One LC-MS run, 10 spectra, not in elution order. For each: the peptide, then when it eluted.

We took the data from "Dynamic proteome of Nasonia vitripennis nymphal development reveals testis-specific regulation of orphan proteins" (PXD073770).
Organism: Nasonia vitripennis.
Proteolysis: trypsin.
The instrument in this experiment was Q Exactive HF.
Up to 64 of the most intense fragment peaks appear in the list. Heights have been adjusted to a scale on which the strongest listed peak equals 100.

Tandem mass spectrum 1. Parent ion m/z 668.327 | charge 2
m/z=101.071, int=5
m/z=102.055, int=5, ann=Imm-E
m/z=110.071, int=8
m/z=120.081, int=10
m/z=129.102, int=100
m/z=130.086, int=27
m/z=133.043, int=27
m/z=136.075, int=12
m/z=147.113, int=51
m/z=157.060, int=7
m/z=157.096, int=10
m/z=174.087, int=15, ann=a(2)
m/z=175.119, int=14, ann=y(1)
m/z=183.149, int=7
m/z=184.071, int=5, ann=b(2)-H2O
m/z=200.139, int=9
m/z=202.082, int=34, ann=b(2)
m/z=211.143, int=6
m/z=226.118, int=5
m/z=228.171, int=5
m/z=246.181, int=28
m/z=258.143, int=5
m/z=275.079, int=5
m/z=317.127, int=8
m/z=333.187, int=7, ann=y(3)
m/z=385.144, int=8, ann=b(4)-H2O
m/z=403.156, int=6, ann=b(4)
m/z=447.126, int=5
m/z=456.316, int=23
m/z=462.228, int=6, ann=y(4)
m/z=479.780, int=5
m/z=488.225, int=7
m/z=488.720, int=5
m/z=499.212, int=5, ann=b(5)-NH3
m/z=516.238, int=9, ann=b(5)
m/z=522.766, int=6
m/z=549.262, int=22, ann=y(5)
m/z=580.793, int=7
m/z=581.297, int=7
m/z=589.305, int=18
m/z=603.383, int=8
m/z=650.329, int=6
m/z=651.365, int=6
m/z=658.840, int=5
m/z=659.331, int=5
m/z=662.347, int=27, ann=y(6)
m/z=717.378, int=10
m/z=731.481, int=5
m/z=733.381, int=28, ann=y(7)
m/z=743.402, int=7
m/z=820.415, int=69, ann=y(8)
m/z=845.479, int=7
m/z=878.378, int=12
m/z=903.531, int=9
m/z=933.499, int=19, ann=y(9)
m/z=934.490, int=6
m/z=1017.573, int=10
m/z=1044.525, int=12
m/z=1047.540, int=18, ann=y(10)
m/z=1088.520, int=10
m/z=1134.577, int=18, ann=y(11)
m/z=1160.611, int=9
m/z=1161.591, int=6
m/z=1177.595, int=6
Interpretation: NSSNLSALSEASR (almost certain)
Probably co-isolated: GVC(cam)NGDKFPIVK (2+, m/z 667.35): y(1) 147.11, b(2) 157.10, y(2) 246.18, b(3) 317.13, y(4) 456.32, y(5) 603.38, y(6) 731.48, b(8) 878.38, y(8) 903.53, y(9) 1017.57, b(10) 1088.52, y(10) 1177.60
Recorded at 35.9 min

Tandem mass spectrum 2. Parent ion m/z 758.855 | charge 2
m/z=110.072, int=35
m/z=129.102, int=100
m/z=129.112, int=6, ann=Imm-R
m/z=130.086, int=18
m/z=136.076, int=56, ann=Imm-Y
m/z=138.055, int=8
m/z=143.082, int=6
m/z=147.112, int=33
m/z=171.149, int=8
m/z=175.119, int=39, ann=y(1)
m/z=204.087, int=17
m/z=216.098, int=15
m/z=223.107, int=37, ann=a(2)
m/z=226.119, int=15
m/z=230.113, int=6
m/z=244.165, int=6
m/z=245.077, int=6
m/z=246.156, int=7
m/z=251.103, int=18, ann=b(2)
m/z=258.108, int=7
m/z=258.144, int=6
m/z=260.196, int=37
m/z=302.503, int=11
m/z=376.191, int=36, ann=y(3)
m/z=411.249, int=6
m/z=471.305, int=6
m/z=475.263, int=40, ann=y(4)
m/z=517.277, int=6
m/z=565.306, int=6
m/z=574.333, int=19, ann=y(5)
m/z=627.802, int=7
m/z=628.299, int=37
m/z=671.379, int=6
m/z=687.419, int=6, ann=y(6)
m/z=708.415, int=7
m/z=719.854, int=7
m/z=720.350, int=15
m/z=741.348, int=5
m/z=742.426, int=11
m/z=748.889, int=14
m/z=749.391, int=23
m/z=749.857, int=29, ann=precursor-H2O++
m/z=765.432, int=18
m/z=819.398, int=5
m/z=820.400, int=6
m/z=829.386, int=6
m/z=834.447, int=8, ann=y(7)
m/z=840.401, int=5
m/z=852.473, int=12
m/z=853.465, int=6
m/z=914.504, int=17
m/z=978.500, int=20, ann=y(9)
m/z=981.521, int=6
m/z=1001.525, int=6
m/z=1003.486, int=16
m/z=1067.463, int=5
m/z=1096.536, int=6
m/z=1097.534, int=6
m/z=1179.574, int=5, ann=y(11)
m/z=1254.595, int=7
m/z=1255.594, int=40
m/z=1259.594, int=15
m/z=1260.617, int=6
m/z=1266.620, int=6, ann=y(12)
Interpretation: SYSSNGSM(ox)IVVSNR (almost certain)
Probably co-isolated: EIEKTQEIGTAASTAAAEPAKR (3+, m/z 758.06): y(4) 471.31, y(6) 671.38, y(7) 742.43, y(9) 914.50
Recorded at 30.8 min

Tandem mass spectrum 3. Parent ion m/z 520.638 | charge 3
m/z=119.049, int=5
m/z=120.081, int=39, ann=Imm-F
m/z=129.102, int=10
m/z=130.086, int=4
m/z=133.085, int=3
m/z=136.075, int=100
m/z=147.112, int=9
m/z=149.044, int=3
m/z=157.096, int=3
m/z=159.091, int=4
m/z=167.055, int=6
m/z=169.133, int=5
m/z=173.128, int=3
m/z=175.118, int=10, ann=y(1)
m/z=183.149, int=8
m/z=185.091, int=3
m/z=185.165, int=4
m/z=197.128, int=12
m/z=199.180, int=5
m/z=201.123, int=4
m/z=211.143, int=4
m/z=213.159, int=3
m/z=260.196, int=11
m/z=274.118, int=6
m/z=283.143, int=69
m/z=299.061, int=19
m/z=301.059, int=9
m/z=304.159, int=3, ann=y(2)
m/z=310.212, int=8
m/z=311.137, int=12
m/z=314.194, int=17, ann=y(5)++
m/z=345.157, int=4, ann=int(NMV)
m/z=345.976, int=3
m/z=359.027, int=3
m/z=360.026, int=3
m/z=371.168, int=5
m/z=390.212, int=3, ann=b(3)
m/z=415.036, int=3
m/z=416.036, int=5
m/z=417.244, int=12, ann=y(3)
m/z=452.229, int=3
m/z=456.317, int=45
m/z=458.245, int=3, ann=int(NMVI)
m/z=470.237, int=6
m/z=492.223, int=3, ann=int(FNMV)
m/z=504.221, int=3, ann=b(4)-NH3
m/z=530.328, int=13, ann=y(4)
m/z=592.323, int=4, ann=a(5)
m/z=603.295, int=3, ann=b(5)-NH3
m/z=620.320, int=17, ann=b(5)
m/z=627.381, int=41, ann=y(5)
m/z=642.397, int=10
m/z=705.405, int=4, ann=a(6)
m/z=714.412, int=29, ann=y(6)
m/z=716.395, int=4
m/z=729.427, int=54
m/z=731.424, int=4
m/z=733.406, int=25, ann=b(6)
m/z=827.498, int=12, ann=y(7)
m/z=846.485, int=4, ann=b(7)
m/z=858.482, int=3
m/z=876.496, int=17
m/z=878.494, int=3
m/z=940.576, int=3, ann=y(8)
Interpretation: KFNMVIISPILER (almost certain)
Recorded at 77.2 min

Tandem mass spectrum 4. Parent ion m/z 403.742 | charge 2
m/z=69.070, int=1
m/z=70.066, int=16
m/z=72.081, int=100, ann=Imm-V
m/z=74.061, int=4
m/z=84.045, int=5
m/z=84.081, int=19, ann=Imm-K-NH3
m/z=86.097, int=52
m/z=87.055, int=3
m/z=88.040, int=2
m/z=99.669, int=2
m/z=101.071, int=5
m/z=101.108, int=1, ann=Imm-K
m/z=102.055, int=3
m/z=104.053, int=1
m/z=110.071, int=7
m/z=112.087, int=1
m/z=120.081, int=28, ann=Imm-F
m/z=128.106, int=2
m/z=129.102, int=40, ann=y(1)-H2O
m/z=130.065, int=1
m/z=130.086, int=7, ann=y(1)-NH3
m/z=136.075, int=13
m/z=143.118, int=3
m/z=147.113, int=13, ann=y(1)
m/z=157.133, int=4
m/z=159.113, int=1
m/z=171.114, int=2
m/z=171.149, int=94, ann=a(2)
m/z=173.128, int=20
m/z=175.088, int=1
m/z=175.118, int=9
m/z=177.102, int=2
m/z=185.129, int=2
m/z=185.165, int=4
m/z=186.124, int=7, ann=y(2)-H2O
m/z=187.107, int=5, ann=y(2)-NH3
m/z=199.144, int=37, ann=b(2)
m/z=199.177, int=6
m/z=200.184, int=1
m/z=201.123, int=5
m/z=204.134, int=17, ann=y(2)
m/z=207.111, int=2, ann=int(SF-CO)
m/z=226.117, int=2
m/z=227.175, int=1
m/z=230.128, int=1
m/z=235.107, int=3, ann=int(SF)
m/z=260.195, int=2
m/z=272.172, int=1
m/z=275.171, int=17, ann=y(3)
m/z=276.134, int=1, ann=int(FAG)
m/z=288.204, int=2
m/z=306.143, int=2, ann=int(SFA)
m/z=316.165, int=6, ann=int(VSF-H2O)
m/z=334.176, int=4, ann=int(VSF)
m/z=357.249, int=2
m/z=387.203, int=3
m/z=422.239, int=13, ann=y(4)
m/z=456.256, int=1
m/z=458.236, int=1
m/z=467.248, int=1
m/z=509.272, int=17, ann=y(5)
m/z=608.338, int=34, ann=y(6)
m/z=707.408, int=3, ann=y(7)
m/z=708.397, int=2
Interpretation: VVVSFAGK (almost certain)
Recorded at 37.4 min

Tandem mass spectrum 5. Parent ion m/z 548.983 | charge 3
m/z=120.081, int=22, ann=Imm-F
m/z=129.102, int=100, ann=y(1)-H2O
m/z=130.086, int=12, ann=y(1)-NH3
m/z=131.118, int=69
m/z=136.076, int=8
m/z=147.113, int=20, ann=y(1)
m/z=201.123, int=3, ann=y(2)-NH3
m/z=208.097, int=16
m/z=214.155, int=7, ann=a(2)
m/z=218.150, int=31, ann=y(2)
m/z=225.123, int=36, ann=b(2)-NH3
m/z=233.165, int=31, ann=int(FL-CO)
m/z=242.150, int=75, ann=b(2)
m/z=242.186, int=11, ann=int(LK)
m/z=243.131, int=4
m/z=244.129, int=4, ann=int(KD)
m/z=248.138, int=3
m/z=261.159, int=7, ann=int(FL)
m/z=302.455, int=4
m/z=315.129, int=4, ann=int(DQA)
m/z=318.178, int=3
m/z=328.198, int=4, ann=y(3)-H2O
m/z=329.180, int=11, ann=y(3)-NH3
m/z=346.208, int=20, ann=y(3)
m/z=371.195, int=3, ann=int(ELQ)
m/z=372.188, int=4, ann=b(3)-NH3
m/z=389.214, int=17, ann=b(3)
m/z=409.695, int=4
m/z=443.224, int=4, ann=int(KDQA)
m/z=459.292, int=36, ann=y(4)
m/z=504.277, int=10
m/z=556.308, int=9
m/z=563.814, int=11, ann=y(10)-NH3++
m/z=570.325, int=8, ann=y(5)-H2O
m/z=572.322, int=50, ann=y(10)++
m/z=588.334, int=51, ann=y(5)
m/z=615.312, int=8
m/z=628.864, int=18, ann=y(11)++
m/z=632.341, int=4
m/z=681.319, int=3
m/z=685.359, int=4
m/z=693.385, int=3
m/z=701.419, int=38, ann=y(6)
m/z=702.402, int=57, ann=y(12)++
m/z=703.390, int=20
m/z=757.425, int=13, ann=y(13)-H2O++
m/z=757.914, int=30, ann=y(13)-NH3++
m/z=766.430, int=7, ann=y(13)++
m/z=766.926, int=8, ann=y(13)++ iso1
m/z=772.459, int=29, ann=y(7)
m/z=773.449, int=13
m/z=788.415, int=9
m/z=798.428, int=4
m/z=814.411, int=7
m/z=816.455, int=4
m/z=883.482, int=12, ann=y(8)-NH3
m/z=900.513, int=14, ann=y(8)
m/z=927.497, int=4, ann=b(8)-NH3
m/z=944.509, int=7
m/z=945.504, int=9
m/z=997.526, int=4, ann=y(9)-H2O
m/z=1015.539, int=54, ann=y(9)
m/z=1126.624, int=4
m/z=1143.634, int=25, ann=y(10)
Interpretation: LQFLKDQALELQAK (almost certain)
Recorded at 59.9 min

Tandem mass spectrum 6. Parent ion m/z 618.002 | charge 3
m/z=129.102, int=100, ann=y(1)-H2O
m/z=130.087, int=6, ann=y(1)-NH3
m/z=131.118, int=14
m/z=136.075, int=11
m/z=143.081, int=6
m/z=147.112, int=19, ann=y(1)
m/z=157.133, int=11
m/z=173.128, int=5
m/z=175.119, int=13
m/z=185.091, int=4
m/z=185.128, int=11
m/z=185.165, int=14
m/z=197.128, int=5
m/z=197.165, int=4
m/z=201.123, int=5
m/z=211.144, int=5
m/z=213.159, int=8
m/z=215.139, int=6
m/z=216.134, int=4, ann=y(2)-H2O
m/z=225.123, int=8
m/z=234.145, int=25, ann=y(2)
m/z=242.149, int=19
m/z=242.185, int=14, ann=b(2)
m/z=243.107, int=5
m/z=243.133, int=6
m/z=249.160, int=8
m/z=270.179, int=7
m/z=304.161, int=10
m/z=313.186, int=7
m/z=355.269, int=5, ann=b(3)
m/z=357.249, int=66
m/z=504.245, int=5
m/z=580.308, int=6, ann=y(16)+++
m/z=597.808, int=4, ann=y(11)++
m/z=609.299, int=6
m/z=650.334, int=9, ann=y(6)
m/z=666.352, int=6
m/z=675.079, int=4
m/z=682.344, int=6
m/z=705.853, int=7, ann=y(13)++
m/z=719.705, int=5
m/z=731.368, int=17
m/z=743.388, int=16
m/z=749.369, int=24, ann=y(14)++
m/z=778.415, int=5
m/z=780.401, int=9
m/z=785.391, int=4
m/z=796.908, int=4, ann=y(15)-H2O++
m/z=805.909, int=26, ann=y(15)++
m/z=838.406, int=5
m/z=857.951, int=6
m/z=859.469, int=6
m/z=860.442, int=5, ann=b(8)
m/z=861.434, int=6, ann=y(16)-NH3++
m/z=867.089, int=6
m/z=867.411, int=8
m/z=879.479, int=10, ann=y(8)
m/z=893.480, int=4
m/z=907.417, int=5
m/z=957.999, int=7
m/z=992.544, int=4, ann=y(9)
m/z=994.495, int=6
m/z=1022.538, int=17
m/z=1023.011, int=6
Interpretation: IKISTDSDITKTSIDSK (almost certain)
Recorded at 36.9 min

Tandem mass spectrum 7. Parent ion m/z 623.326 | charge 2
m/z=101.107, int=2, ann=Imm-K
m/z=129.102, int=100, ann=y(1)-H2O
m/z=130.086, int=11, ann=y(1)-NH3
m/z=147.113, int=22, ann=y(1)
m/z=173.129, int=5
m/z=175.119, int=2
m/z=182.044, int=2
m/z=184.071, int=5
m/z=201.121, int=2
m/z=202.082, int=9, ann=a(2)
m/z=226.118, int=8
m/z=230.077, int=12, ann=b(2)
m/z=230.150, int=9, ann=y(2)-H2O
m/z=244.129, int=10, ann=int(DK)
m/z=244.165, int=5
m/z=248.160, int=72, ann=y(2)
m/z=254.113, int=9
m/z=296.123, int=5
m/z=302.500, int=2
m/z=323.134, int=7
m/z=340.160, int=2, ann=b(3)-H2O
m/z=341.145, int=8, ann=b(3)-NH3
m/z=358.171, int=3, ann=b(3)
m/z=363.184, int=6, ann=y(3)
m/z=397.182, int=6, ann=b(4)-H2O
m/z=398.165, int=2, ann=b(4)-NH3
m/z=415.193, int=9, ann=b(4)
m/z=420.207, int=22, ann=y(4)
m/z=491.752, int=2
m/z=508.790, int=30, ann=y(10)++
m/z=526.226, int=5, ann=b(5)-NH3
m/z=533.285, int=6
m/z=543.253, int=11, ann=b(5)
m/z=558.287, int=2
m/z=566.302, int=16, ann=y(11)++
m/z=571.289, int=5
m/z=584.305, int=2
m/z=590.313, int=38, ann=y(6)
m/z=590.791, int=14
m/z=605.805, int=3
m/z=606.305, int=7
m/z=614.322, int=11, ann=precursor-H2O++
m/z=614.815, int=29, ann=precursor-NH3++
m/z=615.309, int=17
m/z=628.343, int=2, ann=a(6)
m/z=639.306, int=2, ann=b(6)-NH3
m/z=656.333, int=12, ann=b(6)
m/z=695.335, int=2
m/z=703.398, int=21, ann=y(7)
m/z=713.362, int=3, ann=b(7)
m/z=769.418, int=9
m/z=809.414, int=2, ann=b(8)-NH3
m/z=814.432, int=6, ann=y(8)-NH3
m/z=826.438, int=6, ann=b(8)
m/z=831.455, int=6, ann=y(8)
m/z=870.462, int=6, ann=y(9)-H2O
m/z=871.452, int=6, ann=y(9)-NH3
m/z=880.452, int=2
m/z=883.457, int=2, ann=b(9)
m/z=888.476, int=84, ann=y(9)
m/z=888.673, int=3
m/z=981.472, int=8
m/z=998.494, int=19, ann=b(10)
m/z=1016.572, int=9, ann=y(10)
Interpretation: NDKGQLGLGDTK (almost certain)
Recorded at 20.5 min

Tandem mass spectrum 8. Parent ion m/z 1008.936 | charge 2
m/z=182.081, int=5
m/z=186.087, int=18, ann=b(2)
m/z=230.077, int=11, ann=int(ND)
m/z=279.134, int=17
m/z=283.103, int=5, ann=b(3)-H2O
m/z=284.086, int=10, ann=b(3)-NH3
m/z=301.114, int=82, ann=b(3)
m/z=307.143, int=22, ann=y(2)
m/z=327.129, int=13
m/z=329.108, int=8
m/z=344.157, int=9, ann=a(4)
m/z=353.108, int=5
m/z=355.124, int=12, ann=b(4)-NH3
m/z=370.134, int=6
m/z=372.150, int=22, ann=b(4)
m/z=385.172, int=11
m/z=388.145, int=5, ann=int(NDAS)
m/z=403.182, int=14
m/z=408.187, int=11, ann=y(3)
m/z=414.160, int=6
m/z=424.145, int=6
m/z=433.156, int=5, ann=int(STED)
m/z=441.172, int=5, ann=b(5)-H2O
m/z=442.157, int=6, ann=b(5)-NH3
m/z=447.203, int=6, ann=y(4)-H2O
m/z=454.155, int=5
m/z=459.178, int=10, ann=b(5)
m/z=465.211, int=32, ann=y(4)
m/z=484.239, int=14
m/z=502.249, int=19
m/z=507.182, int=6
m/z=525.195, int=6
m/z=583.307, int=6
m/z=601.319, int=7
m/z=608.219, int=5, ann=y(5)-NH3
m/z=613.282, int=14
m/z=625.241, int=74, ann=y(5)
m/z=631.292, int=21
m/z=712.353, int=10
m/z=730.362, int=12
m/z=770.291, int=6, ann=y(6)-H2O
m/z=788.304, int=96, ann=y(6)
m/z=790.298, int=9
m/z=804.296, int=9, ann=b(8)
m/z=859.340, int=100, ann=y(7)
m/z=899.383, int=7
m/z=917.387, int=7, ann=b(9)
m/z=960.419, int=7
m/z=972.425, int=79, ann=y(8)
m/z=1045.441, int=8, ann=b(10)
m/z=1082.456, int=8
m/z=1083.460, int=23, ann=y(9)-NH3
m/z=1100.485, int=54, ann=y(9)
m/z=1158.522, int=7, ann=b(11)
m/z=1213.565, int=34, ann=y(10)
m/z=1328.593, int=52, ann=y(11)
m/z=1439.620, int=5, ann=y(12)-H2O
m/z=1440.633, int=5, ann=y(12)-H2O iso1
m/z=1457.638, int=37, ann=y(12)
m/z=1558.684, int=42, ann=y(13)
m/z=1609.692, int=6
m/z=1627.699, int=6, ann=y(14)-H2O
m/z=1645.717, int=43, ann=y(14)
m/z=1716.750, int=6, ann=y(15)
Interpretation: ANDASTEDLQLAYC(cam)GTC(cam)K (almost certain)
Recorded at 53.6 min

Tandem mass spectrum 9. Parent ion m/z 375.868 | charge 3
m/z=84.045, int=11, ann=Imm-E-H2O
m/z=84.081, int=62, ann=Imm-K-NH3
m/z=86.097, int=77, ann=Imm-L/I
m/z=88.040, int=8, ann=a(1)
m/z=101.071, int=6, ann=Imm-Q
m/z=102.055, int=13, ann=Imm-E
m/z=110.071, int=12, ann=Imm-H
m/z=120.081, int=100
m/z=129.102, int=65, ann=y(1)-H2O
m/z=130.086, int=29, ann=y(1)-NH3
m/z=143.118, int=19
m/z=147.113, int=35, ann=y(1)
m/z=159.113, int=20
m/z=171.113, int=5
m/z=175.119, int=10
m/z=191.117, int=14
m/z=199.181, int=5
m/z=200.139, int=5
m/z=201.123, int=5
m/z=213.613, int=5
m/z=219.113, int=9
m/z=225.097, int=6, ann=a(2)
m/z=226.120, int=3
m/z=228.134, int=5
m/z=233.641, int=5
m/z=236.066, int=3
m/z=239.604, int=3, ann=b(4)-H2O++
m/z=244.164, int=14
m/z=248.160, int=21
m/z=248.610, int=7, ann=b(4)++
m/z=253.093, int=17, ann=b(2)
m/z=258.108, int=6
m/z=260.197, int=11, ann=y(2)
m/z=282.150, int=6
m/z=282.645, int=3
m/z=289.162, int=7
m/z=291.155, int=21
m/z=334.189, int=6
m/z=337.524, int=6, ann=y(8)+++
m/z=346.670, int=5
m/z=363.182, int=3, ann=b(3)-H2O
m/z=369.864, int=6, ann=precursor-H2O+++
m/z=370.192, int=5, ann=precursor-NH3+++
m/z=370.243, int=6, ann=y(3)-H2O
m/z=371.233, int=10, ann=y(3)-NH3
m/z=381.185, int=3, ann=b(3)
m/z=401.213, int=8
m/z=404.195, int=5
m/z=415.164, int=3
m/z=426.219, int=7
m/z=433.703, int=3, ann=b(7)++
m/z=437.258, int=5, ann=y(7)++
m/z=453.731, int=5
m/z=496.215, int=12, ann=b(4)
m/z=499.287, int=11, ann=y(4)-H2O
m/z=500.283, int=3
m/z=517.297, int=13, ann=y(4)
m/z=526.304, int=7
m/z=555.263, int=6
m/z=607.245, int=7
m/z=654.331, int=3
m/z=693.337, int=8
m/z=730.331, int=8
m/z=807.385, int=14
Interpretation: DHKDIEQIK (almost certain)
Recorded at 13.9 min

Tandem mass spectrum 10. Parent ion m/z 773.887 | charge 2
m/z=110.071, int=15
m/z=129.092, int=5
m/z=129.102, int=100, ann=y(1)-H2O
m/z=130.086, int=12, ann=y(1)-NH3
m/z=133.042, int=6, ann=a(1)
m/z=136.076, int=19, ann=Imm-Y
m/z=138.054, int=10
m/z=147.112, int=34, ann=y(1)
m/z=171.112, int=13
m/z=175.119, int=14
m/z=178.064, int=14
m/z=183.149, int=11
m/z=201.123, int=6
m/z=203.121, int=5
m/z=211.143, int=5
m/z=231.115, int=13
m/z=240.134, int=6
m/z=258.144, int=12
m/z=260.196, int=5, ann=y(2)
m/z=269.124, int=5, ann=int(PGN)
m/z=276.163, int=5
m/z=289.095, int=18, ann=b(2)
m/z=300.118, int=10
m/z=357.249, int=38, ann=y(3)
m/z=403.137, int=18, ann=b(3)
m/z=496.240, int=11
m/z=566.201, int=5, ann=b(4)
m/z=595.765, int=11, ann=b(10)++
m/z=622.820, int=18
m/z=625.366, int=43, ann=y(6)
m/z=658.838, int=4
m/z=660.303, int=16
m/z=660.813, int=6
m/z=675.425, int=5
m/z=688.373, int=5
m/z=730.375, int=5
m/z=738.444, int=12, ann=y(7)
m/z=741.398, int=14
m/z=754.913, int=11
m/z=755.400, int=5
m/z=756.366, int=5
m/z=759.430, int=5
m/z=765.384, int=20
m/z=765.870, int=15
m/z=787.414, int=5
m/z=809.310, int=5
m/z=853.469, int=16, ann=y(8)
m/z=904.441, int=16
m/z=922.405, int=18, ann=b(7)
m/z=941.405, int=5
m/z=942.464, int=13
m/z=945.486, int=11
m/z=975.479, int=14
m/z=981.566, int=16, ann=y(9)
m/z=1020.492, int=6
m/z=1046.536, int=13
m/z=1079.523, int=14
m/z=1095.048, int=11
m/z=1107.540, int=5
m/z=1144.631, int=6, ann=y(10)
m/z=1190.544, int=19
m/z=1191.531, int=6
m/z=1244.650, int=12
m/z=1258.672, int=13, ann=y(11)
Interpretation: C(cam)QNYKDLPGNPLK (almost certain)
Recorded at 39.3 min